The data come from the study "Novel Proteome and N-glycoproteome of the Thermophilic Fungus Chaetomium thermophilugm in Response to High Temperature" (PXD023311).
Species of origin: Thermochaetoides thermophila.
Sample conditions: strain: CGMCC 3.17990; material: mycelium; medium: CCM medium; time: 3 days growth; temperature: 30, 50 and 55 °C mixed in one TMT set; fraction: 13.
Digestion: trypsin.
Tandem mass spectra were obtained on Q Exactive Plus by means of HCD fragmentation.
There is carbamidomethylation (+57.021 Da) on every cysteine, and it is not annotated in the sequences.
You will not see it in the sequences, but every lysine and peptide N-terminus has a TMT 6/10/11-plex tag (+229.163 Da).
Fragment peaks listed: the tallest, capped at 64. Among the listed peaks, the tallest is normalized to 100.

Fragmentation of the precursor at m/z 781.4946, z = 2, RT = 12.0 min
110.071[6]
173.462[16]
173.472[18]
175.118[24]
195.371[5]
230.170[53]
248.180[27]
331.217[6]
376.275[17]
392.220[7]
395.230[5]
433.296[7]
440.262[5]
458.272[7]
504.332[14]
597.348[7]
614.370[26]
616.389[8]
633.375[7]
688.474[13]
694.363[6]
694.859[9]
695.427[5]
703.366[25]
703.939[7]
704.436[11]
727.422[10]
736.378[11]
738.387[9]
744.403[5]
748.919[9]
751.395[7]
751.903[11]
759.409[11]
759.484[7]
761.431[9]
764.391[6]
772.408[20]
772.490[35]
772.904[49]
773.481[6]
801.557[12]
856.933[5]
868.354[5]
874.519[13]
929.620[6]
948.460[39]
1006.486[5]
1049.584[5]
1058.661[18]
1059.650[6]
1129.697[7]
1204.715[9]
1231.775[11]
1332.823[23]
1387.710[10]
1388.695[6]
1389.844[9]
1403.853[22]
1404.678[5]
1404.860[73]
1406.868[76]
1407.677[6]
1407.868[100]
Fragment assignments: 376.275 y1; 433.296 y2; 504.332 y3; 633.375 y4; 761.431 y5; 874.519 y6; 1231.775 y7; 616.389 y7^2; 331.217 b1; 688.474 b2; 801.557 b3; 929.620 b4; 1058.661 b5; 1129.697 b6; 744.403 y5-NH3; 772.490 prec-H2O^2; 230.170 whole tag
Candidate: TKLQEAGK, confident, 99%
Mods: only the fixed ones
Formula: C61[13C]12H127N14[15N]3O19
Theoretical neutral mass: 1560.9808 Da
Matched intensity: 24%
Backbone bonds with an ion: 7 of 7
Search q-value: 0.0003
Source protein: Translationally-controlled tumor protein homolog (CTHT_0070020, G0SHH3)
Location: 97-104
Measured neutral mass: 1560.975 Da
Stretches of unproven order: none